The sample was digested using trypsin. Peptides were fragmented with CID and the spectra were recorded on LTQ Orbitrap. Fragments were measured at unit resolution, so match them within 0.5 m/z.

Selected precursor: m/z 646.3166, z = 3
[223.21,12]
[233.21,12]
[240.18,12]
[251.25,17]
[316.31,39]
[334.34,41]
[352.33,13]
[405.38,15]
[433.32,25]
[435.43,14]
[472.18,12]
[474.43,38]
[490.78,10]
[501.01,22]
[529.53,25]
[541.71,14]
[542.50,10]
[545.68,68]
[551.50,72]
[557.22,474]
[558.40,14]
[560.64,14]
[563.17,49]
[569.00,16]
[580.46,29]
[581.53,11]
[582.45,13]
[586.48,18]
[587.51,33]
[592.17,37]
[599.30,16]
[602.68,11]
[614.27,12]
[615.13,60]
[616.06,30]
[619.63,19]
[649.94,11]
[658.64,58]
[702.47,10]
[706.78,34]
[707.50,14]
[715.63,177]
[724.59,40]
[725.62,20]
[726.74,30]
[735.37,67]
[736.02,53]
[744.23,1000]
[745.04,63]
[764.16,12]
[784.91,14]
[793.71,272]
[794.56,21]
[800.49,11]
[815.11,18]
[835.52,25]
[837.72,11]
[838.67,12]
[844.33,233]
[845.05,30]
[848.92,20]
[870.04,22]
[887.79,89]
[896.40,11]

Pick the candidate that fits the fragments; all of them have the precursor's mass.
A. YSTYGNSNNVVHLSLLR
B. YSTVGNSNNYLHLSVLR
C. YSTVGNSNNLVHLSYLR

Best fit: B
b and y ions with a match: 8 for A, 14 for B and 10 for C.

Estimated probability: 99%
Identified fragments:
433.32 b4-H2O
474.43 y4
501.01 y8(2+)
587.51 y5
615.13 y10(2+)
658.64 y11(2+)
715.63 y12(2+)
724.59 y6
725.62 y6+i
744.23 y13(2+)
793.71 y14(2+)
844.33 y15(2+)
887.79 y16(2+)